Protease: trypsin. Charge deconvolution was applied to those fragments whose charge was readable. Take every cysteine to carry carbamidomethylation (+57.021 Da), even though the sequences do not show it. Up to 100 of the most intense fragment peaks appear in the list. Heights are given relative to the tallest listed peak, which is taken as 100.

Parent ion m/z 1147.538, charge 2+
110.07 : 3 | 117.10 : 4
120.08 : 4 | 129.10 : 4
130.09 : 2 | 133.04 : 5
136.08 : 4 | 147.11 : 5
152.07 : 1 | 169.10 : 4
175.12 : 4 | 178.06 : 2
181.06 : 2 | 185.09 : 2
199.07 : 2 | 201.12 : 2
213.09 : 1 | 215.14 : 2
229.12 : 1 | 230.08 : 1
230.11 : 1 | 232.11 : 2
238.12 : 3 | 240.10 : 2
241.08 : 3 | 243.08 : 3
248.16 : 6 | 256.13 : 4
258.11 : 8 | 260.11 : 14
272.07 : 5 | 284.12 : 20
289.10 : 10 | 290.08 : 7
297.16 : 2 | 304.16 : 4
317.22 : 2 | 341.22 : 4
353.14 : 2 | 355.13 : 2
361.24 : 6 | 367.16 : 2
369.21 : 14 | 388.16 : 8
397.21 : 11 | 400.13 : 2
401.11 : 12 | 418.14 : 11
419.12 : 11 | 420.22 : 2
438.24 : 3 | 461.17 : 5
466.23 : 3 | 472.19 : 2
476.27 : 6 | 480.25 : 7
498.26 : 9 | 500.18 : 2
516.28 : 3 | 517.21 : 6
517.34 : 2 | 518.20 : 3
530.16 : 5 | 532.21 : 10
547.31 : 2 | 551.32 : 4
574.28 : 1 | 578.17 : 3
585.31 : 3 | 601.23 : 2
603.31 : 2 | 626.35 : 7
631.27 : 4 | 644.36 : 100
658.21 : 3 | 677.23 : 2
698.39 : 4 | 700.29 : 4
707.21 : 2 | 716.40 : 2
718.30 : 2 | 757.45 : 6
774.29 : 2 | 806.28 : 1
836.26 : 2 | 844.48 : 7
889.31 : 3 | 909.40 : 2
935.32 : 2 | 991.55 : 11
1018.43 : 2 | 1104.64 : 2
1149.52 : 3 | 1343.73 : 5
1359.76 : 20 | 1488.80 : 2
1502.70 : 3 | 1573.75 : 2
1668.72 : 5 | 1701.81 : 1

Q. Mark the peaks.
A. 644.36 y6+; 284.12 PAD internal; 1359.76 y13+; 260.11 b2+; 369.21 PSAI internal; 401.11 ECE-H2O internal; 418.14 CQE internal; 397.21 IPAD internal; 991.55 y9+; 419.12 ECE internal; 289.10 CQ internal; 498.26 PADLT internal; 388.16 b3+; 258.11 QE internal; 844.48 y8+; 626.35 y6-H2O+; 290.08 EC internal; 757.45 y7+; 361.24 y3+; 476.27 y4+; 248.16 y2+; 517.21 b4+; 133.04 C(cam) immonium; 272.07 EC-H2O internal; 147.11 y1+; 256.13 PSA internal; 129.10 y1-H2O+; 120.08 F immonium; 169.10 PA internal; 516.28 PSAIF internal; 238.12 PSA-H2O internal; 578.17 CQEC internal; 232.11 a2+; 400.13 CQE-H2O internal; 130.09 y1-NH3+; 500.18 b4-NH3+; 240.10 QE-H2O internal; 603.31 PSAIFS internal; 935.32 b7+; 1104.64 y10+; 185.09 PS internal; 201.12 SI internal; 1488.80 y14+; 547.31 y5+; 215.14 LT internal; 230.11 QE-CO internal; 229.12 DL internal; 806.28 b6+

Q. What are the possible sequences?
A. VCQECEEPSAIFSIPADLTK [almost certain]

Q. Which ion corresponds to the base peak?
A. m/z 644.36 represents y6+, namely the last 6 residues (PADLTK), charge 1+.